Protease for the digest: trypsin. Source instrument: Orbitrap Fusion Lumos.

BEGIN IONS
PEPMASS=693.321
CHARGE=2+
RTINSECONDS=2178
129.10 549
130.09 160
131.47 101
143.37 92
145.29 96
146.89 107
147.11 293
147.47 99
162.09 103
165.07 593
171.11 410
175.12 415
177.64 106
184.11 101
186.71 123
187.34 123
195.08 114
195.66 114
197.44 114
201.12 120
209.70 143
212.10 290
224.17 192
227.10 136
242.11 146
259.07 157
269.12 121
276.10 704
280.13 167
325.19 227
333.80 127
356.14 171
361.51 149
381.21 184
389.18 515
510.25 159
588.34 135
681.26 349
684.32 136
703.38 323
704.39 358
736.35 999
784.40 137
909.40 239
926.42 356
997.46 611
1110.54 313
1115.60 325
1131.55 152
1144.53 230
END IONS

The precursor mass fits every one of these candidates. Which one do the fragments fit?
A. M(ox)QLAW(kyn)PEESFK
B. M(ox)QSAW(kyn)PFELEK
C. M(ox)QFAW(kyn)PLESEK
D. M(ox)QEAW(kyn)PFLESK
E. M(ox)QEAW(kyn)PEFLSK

A, i.e. M(ox)QLAW(kyn)PEESFK. Count of matched b and y ions: 9 for A, 3 for B, 3 for C, 3 for D and 3 for E.

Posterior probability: 90%
Fragment ions:
  147.11 y1
  381.21 y3
  510.25 y4
  736.35 y6
  926.42 y7
  997.46 y8
  1110.54 y9
  276.10 b2
  389.18 b3
  129.10 y1-H2O
  130.09 y1-NH3
  909.40 y7-NH3
  212.10 b2-CH4SO
  259.07 b2-NH3
  325.19 b3-CH4SO
  684.32 precursor-H2O(2+)
  356.14 internal-PEE